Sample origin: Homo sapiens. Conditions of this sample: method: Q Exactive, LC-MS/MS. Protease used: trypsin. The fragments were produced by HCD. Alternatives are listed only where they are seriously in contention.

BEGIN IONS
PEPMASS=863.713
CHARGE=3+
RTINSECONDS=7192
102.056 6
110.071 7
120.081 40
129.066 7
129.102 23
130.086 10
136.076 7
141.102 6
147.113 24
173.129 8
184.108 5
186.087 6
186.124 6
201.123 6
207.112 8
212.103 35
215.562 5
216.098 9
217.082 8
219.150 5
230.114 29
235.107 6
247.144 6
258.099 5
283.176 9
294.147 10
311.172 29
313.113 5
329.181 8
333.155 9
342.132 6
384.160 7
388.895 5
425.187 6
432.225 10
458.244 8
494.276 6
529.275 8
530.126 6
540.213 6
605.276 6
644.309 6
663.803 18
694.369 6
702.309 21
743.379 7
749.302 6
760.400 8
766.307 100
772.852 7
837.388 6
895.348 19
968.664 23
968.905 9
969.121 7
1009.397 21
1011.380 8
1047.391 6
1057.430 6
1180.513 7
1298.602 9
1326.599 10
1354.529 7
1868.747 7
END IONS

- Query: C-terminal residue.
  It is lysine (K).

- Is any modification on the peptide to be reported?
  Yes. What should be reported: oxidation on M23.

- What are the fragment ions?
  147.113 is y1 +K; 294.147 is y2 +M[+15.9949]; 425.187 is y3 +M; 540.213 is y4 +D; 766.307 is y6 +PE; 895.348 is y7 +E; 1009.397 is y8 +N; 1057.430 is y19^2; 1180.513 is y21^2 +VF; 129.066 is b2 +GA; 230.114 is b3 +T; 329.181 is b4 +V; 760.400 is b8; 129.102 is y1-H2O; 130.086 is y1-NH3; 702.309 is y6-CH4SO; 212.103 is b3-H2O; 311.172 is b4-H2O; 458.244 is b5-H2O; 529.275 is b6-H2O; 644.309 is b7-NH3; 743.379 is b8-NH3; 173.129 is int(TV-CO); 186.087 is int(AN); 201.123 is int(TV); 207.112 is int(SF-CO); 216.098 is int(NT); 219.150 is int(VF-CO); 235.107 is int(SF); 247.144 is int(VF); 333.155 is int(FAN); 432.225 is int(VFAN); 102.056 is imm(E); 120.081 is imm(F)

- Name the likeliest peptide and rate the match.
  1. GATVFANVAGDSFNTQNEPEDMM[+15.9949]K | 0.90
2. GATVFANVAGDSFNTQNEPEDM[+15.9949]MK | 0.05